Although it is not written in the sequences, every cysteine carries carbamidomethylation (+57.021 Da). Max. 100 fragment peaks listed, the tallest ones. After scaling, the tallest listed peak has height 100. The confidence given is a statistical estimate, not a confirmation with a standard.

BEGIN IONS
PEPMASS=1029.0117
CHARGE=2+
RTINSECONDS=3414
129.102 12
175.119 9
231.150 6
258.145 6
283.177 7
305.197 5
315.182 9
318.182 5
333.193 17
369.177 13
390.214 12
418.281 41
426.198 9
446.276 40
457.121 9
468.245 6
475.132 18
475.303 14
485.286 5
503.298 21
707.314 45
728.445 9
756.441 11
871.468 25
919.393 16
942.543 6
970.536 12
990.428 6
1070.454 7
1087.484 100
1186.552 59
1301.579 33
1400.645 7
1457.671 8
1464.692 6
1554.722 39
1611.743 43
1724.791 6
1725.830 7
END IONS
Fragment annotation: 175.119 y1 +R | 707.314 y6 | 919.393 y8 +PD | 990.428 y9 +A | 1087.484 y10 +P | 1186.552 y11 +V | 1301.579 y12 +D | 1400.645 y13 +V | 1457.671 y14 +G | 1554.722 y15 +P | 1611.743 y16 +G | 333.193 b3 +KGF | 446.276 b4 +I | 503.298 b5 +G | 756.441 b8 +PGV | 871.468 b9 +D | 970.536 b10 +V | 1070.454 y10-NH3 | 315.182 b3-H2O | 485.286 b5-H2O | 305.197 a3 | 418.281 a4 | 475.303 a5 | 728.445 a8 | 942.543 a10 | 318.182 GFI internal | 369.177 PGVD internal | 468.245 PGVDV internal
Peptide matches:
- KGFIGPGVDVPAPDMNTGER [99%]
PTMs: none
Chemical formula: C89H141N25O29S
Theoretical neutral mass: 2056.0048 Da
Matched intensity: 86%
Cleavages seen: 12 of 19
Organism: Homo sapiens
Observed mass: 2056.009 Da
Stretches of unproven order: K1-F3, P13-D14, M15-E19

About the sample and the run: The biological material was derived from Homo sapiens. Experimental condition: clinical group: histologically normal; time: adult; material: testis; extract: basic reversed-phase peptide fractionation; method: basic reversed-phase fractionation, LTQ Orbitrap Elite; fraction: 10. For digestion, trypsin was used. The fragments were produced by HCD.